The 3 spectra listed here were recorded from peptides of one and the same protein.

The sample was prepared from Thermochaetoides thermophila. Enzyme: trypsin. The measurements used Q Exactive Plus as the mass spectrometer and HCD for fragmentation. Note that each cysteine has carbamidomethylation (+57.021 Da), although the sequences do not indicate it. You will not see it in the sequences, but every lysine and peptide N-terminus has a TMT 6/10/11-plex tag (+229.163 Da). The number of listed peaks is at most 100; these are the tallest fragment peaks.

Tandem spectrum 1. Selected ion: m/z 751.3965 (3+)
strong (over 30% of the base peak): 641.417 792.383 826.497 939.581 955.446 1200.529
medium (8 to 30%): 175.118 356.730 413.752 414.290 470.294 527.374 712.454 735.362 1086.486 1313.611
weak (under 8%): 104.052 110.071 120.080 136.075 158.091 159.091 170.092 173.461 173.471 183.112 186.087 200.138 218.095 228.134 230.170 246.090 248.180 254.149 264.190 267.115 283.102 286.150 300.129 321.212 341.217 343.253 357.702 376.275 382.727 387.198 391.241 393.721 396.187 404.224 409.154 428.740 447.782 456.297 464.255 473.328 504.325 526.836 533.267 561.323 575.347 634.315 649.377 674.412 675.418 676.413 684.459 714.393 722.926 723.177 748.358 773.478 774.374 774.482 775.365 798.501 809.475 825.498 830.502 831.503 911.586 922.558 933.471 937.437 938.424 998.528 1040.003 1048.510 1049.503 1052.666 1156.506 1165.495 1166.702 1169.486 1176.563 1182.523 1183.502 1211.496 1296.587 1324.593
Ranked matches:
1) LAINANIINMYGTTETQR (confident)
Fragment annotation:
- y1, 175.12
- y3, 404.22
- y4, 533.27
- y5, 634.32
- y6, 735.36
- y7, 792.38
- y8, 955.45
- y9, 1086.49
- y10, 1200.53
- y11, 1313.61
- b1, 343.25
- b2, 414.29
- b3, 527.37
- b4, 641.42
- b5, 712.45
- b6, 826.50
- b7, 939.58
- b8, 1052.67
- b9, 1166.70
- y1-NH3, 158.09
- y2-NH3, 286.15
- y3-NH3, 387.20
- y7-H2O, 774.37
- y8-H2O, 937.44
- y8-NH3, 938.42
- y10-H2O, 1182.52
- y10-NH3, 1183.50
- y11-NH3, 1296.59
- b6-NH3, 809.48
- b7-NH3, 922.56
- a5, 684.46
- a6, 798.50
- a7, 911.59
- NA internal, 186.09
- IN-CO internal, 200.14
- NM-CO internal, 218.10
- IN internal, 228.13
- NM internal, 246.09
- NAN internal, 300.13
- NII internal, 341.22
- NMY internal, 409.15
- imm(M), 104.05
- imm(Y), 136.08
- cleaved tag, 230.17

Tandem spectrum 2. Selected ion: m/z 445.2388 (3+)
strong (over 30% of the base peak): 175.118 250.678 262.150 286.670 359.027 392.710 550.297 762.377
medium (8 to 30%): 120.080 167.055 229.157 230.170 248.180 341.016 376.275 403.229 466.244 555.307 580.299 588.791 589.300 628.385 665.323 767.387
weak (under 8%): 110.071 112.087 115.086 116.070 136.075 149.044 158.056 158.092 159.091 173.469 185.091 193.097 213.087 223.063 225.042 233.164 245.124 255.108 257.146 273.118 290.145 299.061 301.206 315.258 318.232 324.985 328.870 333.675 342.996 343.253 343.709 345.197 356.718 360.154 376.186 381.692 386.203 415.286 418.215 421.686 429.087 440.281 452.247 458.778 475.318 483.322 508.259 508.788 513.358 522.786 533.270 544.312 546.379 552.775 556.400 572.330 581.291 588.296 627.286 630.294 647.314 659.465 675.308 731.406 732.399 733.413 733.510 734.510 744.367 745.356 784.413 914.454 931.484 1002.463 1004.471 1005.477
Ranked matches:
1) ARDPDFLDR (confident)
Fragment annotation:
- y1, 175.12
- y2, 290.15
- y3, 403.23
- y4, 550.30
- y5, 665.32
- y6, 762.38
- y6++, 381.69
- b1, 301.21
- b2++, 229.16
- b3, 572.33
- b3++, 286.67
- b5, 784.41
- b5++, 392.71
- b6, 931.48
- b6++, 466.24
- b7++, 522.79
- b8++, 580.30
- y1-NH3, 158.09
- y2-NH3, 273.12
- y3-NH3, 386.20
- y4-NH3, 533.27
- y5-H2O, 647.31
- y6-H2O, 744.37
- y6-NH3, 745.36
- b2-NH3, 440.28
- b3-NH3, 555.31
- b5-NH3, 767.39
- b6-NH3, 914.45
- DP-CO internal, 185.09
- DP internal, 213.09
- PDF internal, 360.15
- DFL internal, 376.19
- imm(R-NH3), 112.09
- imm(F), 120.08
- cleaved tag, 230.17

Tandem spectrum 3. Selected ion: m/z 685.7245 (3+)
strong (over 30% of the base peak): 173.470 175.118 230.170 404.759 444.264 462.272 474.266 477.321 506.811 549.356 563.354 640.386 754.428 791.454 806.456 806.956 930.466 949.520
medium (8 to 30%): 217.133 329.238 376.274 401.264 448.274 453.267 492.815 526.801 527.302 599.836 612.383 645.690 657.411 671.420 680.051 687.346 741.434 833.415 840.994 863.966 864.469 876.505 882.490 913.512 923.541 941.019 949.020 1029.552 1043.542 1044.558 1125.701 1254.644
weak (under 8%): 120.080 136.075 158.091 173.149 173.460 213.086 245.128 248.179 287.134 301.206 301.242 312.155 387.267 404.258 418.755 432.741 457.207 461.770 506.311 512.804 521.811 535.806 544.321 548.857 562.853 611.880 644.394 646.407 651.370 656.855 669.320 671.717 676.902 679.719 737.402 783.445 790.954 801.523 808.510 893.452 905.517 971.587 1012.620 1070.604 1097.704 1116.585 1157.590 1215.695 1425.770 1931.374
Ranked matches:
1) VDKPNLPFPDVAER (confident)
Fragment annotation:
- y1, 175.12
- y4, 474.27
- y7, 833.42
- y8, 930.47
- y9, 1043.54
- y10, 1157.59
- y11, 1254.64
- y12++, 806.46
- y13++, 863.97
- b1, 329.24
- b2, 444.26
- b3, 801.52
- b3++, 401.26
- b5, 1012.62
- b5++, 506.81
- b6, 1125.70
- b6++, 563.35
- b7++, 611.88
- b10++, 791.45
- b11++, 840.99
- b12++, 876.51
- b13++, 941.02
- y1-NH3, 158.09
- y2-NH3, 287.13
- y6-NH3, 669.32
- b8-NH3++, 676.90
- a1, 301.24
- a6, 1097.70
- precursor-H2O+++, 679.72
- precursor-NH3+++, 680.05
- PD internal, 213.09
- PF-CO internal, 217.13
- PF internal, 245.13
- PDV internal, 312.16
- PFPD internal, 457.21
- imm(F), 120.08
- cleaved tag, 230.17
- b7++ M+1, 612.38
- y12++ M+1, 806.96
- y13++ M+1, 864.47

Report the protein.
Alpha-aminoadipate reductase (CTHT_0055440, G0SC05, Chaetomium thermophilum).

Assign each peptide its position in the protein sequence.
LAINANIINMYGTTETQR (332-349), ARDPDFLDR (360-368), VDKPNLPFPDVAER (604-617).

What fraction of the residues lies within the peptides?
41 out of 1176 residues (3%).